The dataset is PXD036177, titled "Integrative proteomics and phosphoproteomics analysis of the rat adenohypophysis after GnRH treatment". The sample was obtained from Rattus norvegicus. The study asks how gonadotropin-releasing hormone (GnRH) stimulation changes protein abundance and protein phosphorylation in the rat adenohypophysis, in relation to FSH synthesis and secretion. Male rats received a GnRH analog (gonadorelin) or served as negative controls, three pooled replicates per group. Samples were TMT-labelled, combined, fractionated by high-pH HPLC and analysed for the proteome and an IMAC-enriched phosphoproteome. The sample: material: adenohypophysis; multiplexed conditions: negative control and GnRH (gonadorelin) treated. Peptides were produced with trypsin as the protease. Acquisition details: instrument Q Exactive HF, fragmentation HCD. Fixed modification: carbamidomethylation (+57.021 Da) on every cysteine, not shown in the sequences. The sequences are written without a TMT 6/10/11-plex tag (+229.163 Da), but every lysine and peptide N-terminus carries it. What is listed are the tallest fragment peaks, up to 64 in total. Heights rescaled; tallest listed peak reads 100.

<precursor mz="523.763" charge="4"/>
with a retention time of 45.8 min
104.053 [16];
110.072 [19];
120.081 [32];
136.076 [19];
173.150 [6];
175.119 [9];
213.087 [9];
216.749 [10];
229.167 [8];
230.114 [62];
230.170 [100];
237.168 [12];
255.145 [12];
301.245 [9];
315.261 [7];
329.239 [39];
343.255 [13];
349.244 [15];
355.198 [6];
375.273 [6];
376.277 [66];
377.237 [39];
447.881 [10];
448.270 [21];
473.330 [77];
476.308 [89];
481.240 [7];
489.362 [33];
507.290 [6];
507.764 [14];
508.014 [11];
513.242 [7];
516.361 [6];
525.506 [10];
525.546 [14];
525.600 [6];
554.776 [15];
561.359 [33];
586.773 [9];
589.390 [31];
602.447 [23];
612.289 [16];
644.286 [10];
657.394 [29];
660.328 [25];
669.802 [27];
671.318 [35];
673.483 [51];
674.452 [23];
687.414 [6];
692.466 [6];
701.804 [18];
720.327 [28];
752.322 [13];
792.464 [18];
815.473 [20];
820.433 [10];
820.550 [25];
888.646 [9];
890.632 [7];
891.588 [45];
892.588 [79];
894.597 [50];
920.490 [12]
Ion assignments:
376.28	y1 +K
473.33	y2 +P
237.17	y2++
513.24	y6++
586.77	y7++ +F
644.29	y8++ +D
701.80	y9++ +D
752.32	y10++ +T
329.24	b1 +V
476.31	b2 +F
589.39	b3 +I
920.49	b6 +TDD
671.32	b9++ +FHD[+21.9819]
481.24	y6-CH4SO++
554.78	y7-CH4SO++
612.29	y8-CH4SO++
669.80	y9-CH4SO++
720.33	y10-CH4SO++
301.25	a1
507.76	precursor-CH4SO++++
104.05	imm. M
110.07	imm. H
120.08	imm. F
230.17	intact tag
508.01	precursor-CH4SO++++ iso1
Top candidate: VFITDDFHDM[+15.9949]MPK + a sodium ion in place of a proton (+21.982 Da) (site open)
Conf.: low
Competing matches: VFITDDFHDMM[+15.9949]PK + a sodium ion in place of a proton (+21.982 Da) (site open) - very low
Too few site-determining ions to place the modification firmly.
Neutral mass: 2091.023 Da